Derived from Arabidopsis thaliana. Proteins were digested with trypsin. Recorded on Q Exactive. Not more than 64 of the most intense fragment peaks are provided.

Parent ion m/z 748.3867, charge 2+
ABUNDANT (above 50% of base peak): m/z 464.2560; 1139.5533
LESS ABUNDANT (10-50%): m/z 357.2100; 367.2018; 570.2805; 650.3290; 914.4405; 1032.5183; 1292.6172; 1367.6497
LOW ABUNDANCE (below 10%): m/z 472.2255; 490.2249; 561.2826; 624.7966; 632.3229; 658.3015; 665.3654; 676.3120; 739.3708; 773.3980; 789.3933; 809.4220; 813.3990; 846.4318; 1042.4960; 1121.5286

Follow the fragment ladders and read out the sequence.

The neutral mass is 1494.759 Da for the 2+ precursor at m/z 748.3867.

With water plus a proton (19.018) as the starting point, the y ladder from the C-terminus reads:
y ion 367.2018: +348.1840 = a gap that this step does not resolve
y ion 464.2560: +97.0542 = P
y ion 650.3290: +186.0730 = W
y ion 813.3990: +163.0700 = Y
y ion 914.4405: +101.0415 = T
y ion 1042.4960: +128.0555 = Q
y ion 1139.5533: +97.0573 = P
y ion 1367.6497: +228.0964 = a gap that fits D + L/I, or E + V, or M + P, or N + N (order open)
Going from the last y ion to the whole peptide (MH+): 128.12 = K

We read the b series from the N-terminus, starting from a proton (1.007):
b ion 357.2100: +356.2027 = a gap that this step does not resolve
b ion 846.4318: +489.2218 = a gap that this step does not resolve
b ion 1032.5183: +186.0865 = W
b ion 1292.6172: +260.0989 = a gap that fits E + M, or P + Y (order open)
Whole peptide (MH+, less water) minus the last b ion: 185.14 = a gap that this step does not resolve

Joining the ladders at b 1292.6172 and y 367.2018: 163.05 = Y

From these steps alone: K<gap 228.0964>PQTYWPY<gap 185.14>.

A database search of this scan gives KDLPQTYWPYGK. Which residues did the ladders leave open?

228.0964 Da is DL, whose residues add up to 228.111.
185.14 Da is GK, whose residues add up to 185.116.
The whole peptide comes to 1494.751 Da, against 1494.759 measured.

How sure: 99%
Fragment matches:
- b3, 357.2100
- y3, 367.2018
- y4, 464.2560
- y9-H2O²⁺, 561.2826
- y9²⁺, 570.2805
- y5, 650.3290
- b6-H2O, 665.3654
- internal PQTYW, 676.3120
- prec-H2O²⁺, 739.3708
- y6, 813.3990
- b7, 846.4318
- y7, 914.4405
- b8, 1032.5183
- y8, 1042.4960
- y9-H2O, 1121.5286
- y9, 1139.5533
- b10, 1292.6172
- y11, 1367.6497